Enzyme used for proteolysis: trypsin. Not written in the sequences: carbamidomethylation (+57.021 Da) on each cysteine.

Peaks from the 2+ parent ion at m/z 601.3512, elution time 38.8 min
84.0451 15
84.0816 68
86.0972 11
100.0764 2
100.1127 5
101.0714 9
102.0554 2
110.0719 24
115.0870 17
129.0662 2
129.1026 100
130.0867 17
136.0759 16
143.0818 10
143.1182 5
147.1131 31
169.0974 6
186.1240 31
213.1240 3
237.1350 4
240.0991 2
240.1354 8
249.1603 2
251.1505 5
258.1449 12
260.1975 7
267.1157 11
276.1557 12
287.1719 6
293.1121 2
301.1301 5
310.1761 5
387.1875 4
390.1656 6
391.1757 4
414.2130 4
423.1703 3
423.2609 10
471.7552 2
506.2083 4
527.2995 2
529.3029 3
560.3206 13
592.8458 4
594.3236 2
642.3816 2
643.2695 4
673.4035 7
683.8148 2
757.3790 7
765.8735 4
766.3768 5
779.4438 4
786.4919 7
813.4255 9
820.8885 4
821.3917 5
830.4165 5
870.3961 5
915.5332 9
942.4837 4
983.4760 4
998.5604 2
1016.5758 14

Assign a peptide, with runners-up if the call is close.
GKTELIHYIK 0.99

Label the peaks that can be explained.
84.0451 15 E-H2O immonium
84.0816 68 K-NH3 immonium
86.0972 11 L/I immonium
100.0764 2 unknown
100.1127 5 unknown
101.0714 9 unknown
102.0554 2 E immonium
110.0719 24 H immonium
115.0870 17 unknown
129.0662 2 unknown
129.1026 100 y1-H2O
130.0867 17 y1-NH3
136.0759 16 Y immonium
143.0818 10 unknown
143.1182 5 unknown
147.1131 31 y1
169.0974 6 b2-NH3
186.1240 31 b2
213.1240 3 unknown
237.1350 4 unknown
240.0991 2 unknown
240.1354 8 unknown
249.1603 2 unknown
251.1505 5 unknown
258.1449 12 unknown
260.1975 7 y2
267.1157 11 unknown
276.1557 12 unknown
287.1719 6 b3
293.1121 2 unknown
301.1301 5 unknown
310.1761 5 unknown
387.1875 4 unknown
390.1656 6 unknown
391.1757 4 unknown
414.2130 4 int IHY
423.1703 3 unknown
423.2609 10 y3
471.7552 2 b8²⁺
506.2083 4 unknown
527.2995 2 int LIHY
529.3029 3 b5
560.3206 13 y4
592.8458 4 unknown
594.3236 2 unknown
642.3816 2 b6
643.2695 4 unknown
673.4035 7 y5
683.8148 2 unknown
757.3790 7 unknown
765.8735 4 unknown
766.3768 5 unknown
779.4438 4 b7
786.4919 7 y6
813.4255 9 unknown
820.8885 4 unknown
821.3917 5 unknown
830.4165 5 unknown
870.3961 5 unknown
915.5332 9 y7
942.4837 4 unknown
983.4760 4 unknown
998.5604 2 y8-H2O
1016.5758 14 y8